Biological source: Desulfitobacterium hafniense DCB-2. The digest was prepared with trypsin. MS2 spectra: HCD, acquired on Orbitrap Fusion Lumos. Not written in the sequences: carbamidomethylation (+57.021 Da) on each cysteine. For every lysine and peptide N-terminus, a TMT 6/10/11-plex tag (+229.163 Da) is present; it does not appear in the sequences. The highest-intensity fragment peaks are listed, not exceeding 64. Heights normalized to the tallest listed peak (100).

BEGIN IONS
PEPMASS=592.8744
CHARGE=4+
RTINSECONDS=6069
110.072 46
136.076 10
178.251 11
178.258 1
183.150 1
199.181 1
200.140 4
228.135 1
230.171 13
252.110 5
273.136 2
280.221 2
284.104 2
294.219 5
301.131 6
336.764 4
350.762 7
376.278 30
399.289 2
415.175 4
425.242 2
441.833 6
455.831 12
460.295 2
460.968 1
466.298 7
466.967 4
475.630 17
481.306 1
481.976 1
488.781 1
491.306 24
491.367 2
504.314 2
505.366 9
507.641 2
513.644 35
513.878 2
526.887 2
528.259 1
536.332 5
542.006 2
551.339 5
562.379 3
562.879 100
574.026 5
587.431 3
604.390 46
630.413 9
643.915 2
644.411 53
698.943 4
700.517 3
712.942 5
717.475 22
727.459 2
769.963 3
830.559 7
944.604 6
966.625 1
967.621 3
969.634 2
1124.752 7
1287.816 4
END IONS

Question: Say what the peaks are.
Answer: 376.28: y1, 491.31: y2, 604.39: y3, 717.48: y4, 830.56: y5, 944.60: y6, 587.43: b1, 294.22: b1^2, 700.52: b2, 350.76: b2^2, 399.29: b3^2, 455.83: b4^2, 505.37: b5^2, 1124.75: b6, 562.88: b6^2, 1287.82: b7, 644.41: b7^2, 712.94: b8^2, 475.63: b8^3, 769.96: b9^2, 513.64: b9^3, 551.34: b10^3, 200.14: internal NL-CO, 228.14: internal NL, 252.11: internal HN, 273.14: internal YH-CO, 301.13: internal YH, 415.18: internal YHN, 425.24: internal PLVD, 528.26: internal YHNL, 110.07: imm(H), 136.08: imm(Y), 230.17: whole tag

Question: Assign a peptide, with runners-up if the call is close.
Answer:
1. KLPLVDYHNLILDK - 0.99

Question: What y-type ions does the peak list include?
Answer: y1, y2, y3, y4, y5 and y6.